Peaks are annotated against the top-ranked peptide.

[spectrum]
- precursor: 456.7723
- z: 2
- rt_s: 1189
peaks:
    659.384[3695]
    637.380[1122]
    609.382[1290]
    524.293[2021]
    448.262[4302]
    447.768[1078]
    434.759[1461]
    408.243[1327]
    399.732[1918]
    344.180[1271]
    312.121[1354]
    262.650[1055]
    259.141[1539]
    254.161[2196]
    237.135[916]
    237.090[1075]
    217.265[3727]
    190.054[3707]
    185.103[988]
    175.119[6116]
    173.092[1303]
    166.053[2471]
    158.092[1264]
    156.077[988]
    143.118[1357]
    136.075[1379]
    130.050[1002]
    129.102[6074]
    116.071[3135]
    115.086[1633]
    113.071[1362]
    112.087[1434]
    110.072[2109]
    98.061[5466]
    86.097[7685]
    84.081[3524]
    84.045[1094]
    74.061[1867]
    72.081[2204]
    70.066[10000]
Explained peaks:
| m/z | ion |
|---|---|
| 175.12 | y(1) |
| 659.38 | y(6) |
| 408.24 | y(7) 2+ |
| 254.16 | b(2) |
| 524.29 | b(5) |
| 262.65 | b(5) 2+ |
| 637.38 | b(6) |
| 158.09 | y(1)-NH3 |
| 259.14 | y(2)-NH3 |
| 399.73 | y(7)-NH3 2+ |
| 237.14 | b(2)-NH3 |
| 609.38 | a(6) |
| 447.77 | precursor-H2O 2+ |
| 448.26 | precursor-NH3 2+ |
| 70.07 | P immonium |
| 74.06 | T immonium |
| 84.05 | Q-NH3 immonium |
| 86.10 | L/I immonium |
| 112.09 | R-NH3 immonium |
Best match: PRAAQITR [99%]
Modifications: none
Error: -0.1 ppm
Share of listed intensity explained: 52%
Cleavages seen: 5 of 7
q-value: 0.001
Source protein: Uncharacterized protein (HERILL_LOCUS6153, A0A7R8ULQ6)
Protein positions: 22-29
Protein's organism: Hermetia illucens
Precursor neutral mass: 911.530 Da
Order not shown by the fragments: A3-Q5

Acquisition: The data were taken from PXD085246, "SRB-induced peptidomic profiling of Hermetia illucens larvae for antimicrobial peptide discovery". The analysed material came from Hermetia illucens. Undigested sample; no protease applied. Acquisition details: instrument Q Exactive HF-X, fragmentation HCD.